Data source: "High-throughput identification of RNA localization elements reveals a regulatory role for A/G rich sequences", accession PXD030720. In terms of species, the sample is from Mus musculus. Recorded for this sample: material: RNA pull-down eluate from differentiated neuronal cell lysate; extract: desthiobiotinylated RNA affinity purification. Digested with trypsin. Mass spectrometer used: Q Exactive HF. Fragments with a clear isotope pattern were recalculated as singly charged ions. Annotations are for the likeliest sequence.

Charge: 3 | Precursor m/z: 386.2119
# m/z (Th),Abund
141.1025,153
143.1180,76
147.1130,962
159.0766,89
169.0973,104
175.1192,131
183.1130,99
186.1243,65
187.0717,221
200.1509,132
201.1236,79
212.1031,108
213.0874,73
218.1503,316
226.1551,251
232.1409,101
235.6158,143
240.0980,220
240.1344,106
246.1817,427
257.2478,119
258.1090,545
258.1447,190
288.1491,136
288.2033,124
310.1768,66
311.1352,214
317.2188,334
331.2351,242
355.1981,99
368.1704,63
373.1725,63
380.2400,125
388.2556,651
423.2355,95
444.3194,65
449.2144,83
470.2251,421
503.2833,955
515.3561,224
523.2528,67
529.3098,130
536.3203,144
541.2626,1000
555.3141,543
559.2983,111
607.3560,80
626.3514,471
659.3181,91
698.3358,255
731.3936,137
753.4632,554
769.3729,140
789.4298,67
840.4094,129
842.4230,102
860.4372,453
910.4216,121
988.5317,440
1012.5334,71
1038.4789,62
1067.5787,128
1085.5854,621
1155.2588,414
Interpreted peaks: 141.10 is a2 | 147.11 is y1 | 159.08 is int(DA-CO) | 169.10 is b2 | 187.07 is int(DA) | 226.16 is int(PK) | 240.13 is int(KE-H2O) | 246.18 is y2 | 258.11 is int(DAA) | 258.14 is int(KE) | 317.22 is y3 | 355.20 is int(PKE) | 373.17 is int(KED) | 388.26 is y4 | 470.23 is int(PKED) | 503.28 is y5 | 523.25 is b5-H2O | 541.26 is b5 | 698.34 is int(PKEDID) | 731.39 is y7 | 769.37 is b7 | 840.41 is b8 | 842.42 is y8-H2O | 860.44 is y8 | 988.53 is y9 | 1067.58 is y10-H2O | 1085.59 is y10
Possible sequences: {"APKEDIDAAVK": 0.99}
Theoretical neutral mass: 1155.6136 Da
Mass error: +0.3 ppm
Share of listed intensity explained: 60%
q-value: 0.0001
Taxon: Mus musculus
Measured neutral mass: 1155.614 Da